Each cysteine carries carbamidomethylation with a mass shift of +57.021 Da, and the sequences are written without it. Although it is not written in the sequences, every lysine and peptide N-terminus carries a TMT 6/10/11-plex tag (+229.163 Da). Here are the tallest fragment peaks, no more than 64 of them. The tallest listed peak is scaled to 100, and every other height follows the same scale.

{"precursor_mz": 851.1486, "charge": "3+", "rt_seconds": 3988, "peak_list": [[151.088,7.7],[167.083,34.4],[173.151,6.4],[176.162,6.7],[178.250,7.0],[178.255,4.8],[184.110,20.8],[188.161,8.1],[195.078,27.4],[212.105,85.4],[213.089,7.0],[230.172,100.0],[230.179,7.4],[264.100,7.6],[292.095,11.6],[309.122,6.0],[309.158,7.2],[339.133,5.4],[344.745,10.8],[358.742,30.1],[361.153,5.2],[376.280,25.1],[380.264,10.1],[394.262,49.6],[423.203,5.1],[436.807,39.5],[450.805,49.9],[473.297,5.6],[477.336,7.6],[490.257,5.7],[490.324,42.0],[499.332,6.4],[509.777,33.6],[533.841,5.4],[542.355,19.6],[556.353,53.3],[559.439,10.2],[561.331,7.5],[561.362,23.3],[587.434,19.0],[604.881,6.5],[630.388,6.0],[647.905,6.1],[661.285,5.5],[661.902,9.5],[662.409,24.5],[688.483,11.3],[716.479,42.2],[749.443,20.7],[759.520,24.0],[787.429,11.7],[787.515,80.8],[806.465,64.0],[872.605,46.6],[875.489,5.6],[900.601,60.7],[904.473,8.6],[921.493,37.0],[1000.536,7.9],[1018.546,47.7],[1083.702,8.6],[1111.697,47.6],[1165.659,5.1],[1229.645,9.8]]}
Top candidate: KEALPNPNPNPN[Deamidated]GSTANK
Confidence: 99%
Chemical formula: C102[13C]12H186N27[15N]3O35
Precursor error: +9.0 ppm
Share of listed intensity explained: 79%
Backbone bonds with an ion: 16 of 17
Source protein: Polyribonucleotide nucleotidyltransferase (pnp, B8FR00)
Location: 701-718
Protein's organism: Desulfitobacterium hafniense
Observed mass: 2550.424 Da
Fragment ions: y_1 at 376.280; y_2 at 490.324; y_3 at 561.362; y_4 at 662.409; y_5 at 749.443; y_6 at 806.465; y_7 at 921.493; y_8 at 1018.546; y_8++ at 509.777; y_10 at 1229.645; b_1 at 587.434; b_2 at 716.479; b_2++ at 358.742; b_3 at 787.515; b_3++ at 394.262; b_4 at 900.601; b_4++ at 450.805; b_5++ at 499.332; b_6 at 1111.697; b_6++ at 556.353; b_7++ at 604.881; b_8++ at 661.902; y_2-NH3 at 473.297; y_7-NH3 at 904.473; y_8-H2O at 1000.536; a_1 at 559.439; a_2 at 688.483; a_3 at 759.520; a_4 at 872.605; a_6 at 1083.702; internal-PN-CO at 184.110; internal-PN at 212.105; internal-PN[Deamidated] at 213.089; internal-PNP at 309.158; internal-PNPN at 423.203; intact tag at 230.172

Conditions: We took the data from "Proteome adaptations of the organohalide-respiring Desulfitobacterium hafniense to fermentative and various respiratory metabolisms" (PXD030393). The sample analysed here came from Desulfitobacterium hafniense DCB-2. Recorded for this sample: strain: DCB-2; material: cells; extract: OFF-Gel peptide fraction; fraction: 07. Digestion protease: trypsin. Instrument: Orbitrap Fusion Lumos (fragmentation by HCD).